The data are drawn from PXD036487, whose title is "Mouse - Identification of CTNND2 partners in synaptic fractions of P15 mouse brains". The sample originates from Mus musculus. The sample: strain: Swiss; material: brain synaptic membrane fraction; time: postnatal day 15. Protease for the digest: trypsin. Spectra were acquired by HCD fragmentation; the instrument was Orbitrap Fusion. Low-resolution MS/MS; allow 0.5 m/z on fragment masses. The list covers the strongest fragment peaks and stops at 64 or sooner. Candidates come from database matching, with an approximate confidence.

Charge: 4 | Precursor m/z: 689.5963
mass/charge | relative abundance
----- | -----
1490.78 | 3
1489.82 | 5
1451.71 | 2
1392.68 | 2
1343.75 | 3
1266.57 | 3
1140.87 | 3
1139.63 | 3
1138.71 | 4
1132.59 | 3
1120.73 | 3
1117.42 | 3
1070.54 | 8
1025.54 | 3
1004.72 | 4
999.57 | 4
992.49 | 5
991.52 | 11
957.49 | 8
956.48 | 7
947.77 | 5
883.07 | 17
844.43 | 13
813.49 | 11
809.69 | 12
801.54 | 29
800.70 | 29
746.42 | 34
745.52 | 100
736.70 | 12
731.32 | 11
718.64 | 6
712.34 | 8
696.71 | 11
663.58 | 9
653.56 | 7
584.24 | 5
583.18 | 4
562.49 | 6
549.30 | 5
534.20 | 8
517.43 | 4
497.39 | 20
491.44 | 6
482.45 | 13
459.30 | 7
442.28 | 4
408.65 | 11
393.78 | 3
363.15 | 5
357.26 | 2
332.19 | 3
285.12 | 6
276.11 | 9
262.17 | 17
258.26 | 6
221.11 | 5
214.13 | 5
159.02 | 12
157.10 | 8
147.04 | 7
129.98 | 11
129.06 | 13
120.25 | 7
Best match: KEKESEIFFQPSQGYRPPPFSEK - 99%
Modified residues: none | Elemental formula: C127H187N31O38 | Monoisotopic mass: 2754.3653 Da | Mass error: -3.3 ppm | Intensity explained: 50% | Bond coverage: 12 of 22 | Protein match: DmX-like protein 2 (Dmxl2, Q8BPN8) | Position in protein: 870-892 | Observed mass: 2754.356 Da
Annotation: 147.04 y1 | 276.11 y2 | 363.15 y3 | 801.54 y7 | 957.49 y8 | 653.56 y11++ | 1392.68 y12 | 696.71 y12++ | 1489.82 y13 | 745.52 y13++ | 883.07 y15++ | 956.48 y16++ | 731.32 b6 | 844.43 b7 | 991.52 b8 | 1138.71 b9 | 1266.57 b10 | 129.06 y1-H2O | 584.24 b5-H2O | 497.39 y13+++ or b4-H2O | 809.69 y14++ or b14-H2O++ | 992.49 b8 M+1 | 1139.63 b9 M+1 | 1490.78 y13 M+1